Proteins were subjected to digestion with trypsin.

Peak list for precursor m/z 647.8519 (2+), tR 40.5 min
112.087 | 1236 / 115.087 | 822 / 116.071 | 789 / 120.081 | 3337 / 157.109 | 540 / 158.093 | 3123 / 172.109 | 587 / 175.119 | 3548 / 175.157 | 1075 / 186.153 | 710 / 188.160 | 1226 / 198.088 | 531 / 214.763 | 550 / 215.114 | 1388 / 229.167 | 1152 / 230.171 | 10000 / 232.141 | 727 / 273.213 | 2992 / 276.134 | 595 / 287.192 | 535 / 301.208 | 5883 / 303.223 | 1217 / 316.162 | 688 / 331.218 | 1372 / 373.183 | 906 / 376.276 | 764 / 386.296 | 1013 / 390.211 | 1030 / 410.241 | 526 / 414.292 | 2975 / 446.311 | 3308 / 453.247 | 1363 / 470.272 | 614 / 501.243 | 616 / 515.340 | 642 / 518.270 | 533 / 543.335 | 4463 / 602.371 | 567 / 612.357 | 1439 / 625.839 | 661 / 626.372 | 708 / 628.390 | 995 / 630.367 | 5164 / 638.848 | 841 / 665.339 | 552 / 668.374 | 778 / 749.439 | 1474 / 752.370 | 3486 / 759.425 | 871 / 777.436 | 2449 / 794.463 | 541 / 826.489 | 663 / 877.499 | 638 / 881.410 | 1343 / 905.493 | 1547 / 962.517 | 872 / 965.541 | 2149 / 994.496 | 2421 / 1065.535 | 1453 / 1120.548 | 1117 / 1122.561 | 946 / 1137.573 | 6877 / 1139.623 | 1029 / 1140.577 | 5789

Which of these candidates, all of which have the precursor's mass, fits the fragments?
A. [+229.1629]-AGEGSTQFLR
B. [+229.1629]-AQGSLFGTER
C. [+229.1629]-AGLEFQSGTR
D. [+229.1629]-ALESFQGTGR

Answer: D

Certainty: 99%
Explained peaks: 175.119 y1, 232.141 y2, 390.211 y4, 518.270 y5, 665.339 y6, 752.370 y7, 881.410 y8, 994.496 y9, 301.208 b1, 414.292 b2, 543.335 b3, 630.367 b4, 777.436 b5, 905.493 b6, 962.517 b7, 157.109 y1-H2O, 158.093 y1-NH3, 215.114 y2-NH3, 316.162 y3-NH3, 373.183 y4-NH3, 501.243 y5-NH3, 612.357 b4-H2O, 759.425 b5-H2O, 273.213 a1, 386.296 a2, 515.340 a3, 602.371 a4, 749.439 a5, 877.499 a6, 638.848 p-H2O++, 276.134 internal-FQ, 112.087 R-NH3 immonium, 120.081 F immonium, 230.171 tag ion